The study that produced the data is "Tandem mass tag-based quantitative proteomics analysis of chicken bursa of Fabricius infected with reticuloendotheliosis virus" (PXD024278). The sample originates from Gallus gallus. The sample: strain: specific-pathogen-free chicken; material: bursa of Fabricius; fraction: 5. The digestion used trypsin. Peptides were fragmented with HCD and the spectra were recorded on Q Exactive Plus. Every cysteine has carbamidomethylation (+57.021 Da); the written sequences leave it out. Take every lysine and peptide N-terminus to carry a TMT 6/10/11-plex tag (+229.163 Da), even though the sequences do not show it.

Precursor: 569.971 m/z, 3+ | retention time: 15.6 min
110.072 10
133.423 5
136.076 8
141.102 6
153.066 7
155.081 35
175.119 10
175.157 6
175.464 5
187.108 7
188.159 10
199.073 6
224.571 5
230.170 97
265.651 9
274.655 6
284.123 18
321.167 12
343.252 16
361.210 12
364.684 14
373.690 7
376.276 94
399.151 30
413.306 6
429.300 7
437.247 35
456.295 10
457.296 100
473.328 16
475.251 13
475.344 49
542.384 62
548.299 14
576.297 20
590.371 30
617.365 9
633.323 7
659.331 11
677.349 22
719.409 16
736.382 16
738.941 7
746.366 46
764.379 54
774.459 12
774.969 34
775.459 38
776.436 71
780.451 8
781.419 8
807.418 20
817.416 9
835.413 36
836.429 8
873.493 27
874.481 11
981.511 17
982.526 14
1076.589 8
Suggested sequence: MNTTSAPGEDVK [99%]
Modified residues: only the fixed ones
Molecular formula: C66[13C]8H124N16[15N]2O25S
Matched intensity: 59%
Bond coverage: 11 of 11
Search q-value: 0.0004
Protein's organism: Gallus gallus
Assignments:
y1+: 376.276
y2+: 475.344
y3+: 590.371
y4+: 719.409
y5+: 776.436
y6+: 873.493
y6++: 437.247
b1+: 361.210
b2+: 475.251
b3+: 576.297
b4+: 677.349
b5+: 764.379
b6+: 835.413
b4-H2O+: 659.331
b5-H2O+: 746.366
b6-H2O+: 817.416
a3+: 548.299
a5+: 736.382
a6+: 807.418
int(PG): 155.081
int(PGE): 284.123
int(PGED): 399.151
whole tag: 230.170